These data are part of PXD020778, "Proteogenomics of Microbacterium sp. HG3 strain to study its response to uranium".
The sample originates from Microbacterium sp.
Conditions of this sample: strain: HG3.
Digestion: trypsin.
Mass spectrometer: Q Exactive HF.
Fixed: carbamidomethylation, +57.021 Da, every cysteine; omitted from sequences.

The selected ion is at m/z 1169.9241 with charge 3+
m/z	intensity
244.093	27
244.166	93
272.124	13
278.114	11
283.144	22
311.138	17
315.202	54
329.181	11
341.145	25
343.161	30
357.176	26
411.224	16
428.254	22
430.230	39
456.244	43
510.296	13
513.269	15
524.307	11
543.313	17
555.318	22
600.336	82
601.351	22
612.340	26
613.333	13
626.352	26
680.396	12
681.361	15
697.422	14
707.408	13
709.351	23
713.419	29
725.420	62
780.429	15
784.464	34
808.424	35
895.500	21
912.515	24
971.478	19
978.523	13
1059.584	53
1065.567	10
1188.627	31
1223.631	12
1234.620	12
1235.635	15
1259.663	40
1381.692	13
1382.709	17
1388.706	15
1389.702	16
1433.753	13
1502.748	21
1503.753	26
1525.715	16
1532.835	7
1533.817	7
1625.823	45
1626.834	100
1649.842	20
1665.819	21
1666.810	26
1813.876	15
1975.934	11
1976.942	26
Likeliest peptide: VGDAIVGLPQDTGPLVYFYNEAEFQALGLDAPK 99%
PTMs: none
Molecular formula: C162H243N37O50
Theoretical neutral mass: 3506.7610 Da
Error: -3.0 ppm
Cleavages seen: 24 of 32
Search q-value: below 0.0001
Observed mass: 3506.750 Da
Order taken from the database: V1-D3, P9-D11, T12-G13, P14-L15, Y17-F18, P32-K33
Annotated peaks: 244.166 [y_2], 315.202 [y_3], 430.230 [y_4], 543.313 [y_5], 600.336 [y_6], 713.419 [y_7], 784.464 [y_8], 912.515 [y_9], 1059.584 [y_10], 1188.627 [y_11], 1259.663 [y_12], 1388.706 [y_13], 1502.748 [y_14], 1665.819 [y_15], 1975.934 [y_17], 272.124 [b_3], 343.161 [b_4], 456.244 [b_5], 555.318 [b_6], 612.340 [b_7], 725.420 [b_8], 1065.567 [b_11], 1223.631 [b_13], 1433.753 [b_15], 1532.835 [b_16], 707.408 [b_8-H2O], 428.254 [a_5], 697.422 [a_8], 244.093 [internal-QD], 278.114 [internal-YN], 283.144 [internal-YF-CO], 311.138 [internal-YF], 341.145 [internal-PQD], 357.176 [internal-GDAI], 1389.702 [y_13 13C], 1503.753 [y_14 13C], 1666.810 [y_15 13C], 1976.942 [y_17 13C]